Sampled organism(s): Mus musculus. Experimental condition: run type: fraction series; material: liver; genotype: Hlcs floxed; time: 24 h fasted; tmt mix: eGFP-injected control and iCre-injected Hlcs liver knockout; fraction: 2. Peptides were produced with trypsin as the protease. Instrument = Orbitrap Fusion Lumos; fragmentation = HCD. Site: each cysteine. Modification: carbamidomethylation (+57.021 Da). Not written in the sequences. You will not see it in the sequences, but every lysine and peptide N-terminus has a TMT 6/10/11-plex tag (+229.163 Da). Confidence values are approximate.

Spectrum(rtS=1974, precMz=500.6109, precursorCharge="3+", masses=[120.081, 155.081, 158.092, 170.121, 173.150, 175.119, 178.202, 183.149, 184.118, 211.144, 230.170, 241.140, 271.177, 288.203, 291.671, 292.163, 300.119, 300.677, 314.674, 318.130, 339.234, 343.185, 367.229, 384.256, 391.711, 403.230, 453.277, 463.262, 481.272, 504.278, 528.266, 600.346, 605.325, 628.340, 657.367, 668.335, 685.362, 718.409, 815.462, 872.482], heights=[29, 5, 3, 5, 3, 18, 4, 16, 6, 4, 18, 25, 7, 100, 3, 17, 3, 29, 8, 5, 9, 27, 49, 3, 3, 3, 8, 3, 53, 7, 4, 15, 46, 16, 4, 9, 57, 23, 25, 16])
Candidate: HNFGPITTDIR (firm, 99%)
Mods: only the fixed ones
Elemental formula: C64[13C]4H107N18[15N]O19
Calculated mass: 1498.8095 Da
Precursor error: +0.9 ppm
Bond coverage: 10 of 10
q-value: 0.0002
Organism: Mus musculus
Neutral mass: 1498.811 Da
Order not shown by the fragments: none
Peak assignments: 120.081 [imm F] | 155.081 [GP internal] | 158.092 [y1-NH3] | 175.119 [y1] | 183.149 [PI-CO internal] | 184.118 [b1 2+] | 211.144 [PI internal] | 230.170 [cleaved tag] | 241.140 [b2 2+] | 271.177 [y2-NH3] | 288.203 [y2] | 300.119 [TTD-H2O internal] | 314.674 [b3 2+] | 318.130 [TTD internal] | 339.234 [a1] | 343.185 [b4 2+] | 367.229 [b1] | 391.711 [b5 2+] | 403.230 [y3] | 453.277 [a2] | 463.262 [b2-H2O] | 481.272 [b2] | 504.278 [y4] | 528.266 [PITTD internal] | 600.346 [a3] | 605.325 [y5] | 628.340 [b3] | 657.367 [a4] | 668.335 [b4-NH3] | 685.362 [b4] | 718.409 [y6] | 815.462 [y7] | 872.482 [y8]